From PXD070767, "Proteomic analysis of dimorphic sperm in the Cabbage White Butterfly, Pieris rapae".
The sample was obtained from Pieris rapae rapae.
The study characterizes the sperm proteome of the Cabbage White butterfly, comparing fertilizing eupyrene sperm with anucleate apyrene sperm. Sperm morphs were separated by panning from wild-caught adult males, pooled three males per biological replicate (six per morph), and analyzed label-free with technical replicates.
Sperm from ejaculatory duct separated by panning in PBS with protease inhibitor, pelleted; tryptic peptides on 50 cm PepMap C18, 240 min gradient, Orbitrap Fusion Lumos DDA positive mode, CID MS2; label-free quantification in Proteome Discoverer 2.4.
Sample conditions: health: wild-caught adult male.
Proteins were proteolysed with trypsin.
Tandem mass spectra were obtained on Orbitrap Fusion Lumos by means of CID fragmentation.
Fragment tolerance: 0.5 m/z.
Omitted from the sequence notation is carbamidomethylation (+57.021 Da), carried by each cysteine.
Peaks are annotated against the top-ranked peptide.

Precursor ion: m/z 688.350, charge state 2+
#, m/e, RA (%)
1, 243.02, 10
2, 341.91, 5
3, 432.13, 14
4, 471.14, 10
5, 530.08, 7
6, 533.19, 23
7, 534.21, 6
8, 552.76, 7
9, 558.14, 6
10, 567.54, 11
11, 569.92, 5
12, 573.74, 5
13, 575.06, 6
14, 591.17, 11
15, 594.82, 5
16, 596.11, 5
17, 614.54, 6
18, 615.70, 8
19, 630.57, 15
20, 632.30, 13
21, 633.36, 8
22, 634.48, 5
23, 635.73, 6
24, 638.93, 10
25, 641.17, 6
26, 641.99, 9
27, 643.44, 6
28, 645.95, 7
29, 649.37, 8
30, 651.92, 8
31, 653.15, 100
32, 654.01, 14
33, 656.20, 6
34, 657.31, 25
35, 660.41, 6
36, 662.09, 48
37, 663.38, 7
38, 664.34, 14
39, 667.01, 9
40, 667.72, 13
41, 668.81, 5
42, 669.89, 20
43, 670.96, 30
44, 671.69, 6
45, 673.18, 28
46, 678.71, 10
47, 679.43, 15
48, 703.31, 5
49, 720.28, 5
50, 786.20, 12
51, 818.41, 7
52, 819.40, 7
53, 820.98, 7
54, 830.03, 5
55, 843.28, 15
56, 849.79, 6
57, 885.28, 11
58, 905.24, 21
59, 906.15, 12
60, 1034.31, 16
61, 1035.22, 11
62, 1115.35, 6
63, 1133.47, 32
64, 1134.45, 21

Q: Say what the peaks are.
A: 432.13 (y4), 533.19 (y5 +T), 632.30 (y6 +V), 703.31 (y7 +A), 818.41 (y8 +D), 905.24 (y9 +S), 1034.31 (y10 +E), 1133.47 (y11 +V), 243.02 (b2 +LE), 471.14 (b4 +VE), 558.14 (b5 +S), 673.18 (b6 +D), 843.28 (b8 +AV), 1115.35 (y11-18), 656.20 (b6-17), 530.08 (a5), 679.43 (precursor-18(2+)), 534.21 (y5 M+1), 906.15 (y9 M+1), 1035.22 (y10 M+1), 1134.45 (y11 M+1)

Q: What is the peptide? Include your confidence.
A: LEVESDAVTGDIK (prob. 0.99)

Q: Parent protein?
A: Uncharacterized protein (PIBRA_LOCUS8765, A0A9P0XEY5, Pieris brassicae), residues 1423 to 1435; the same sequence is also encoded elsewhere (other genes: 1).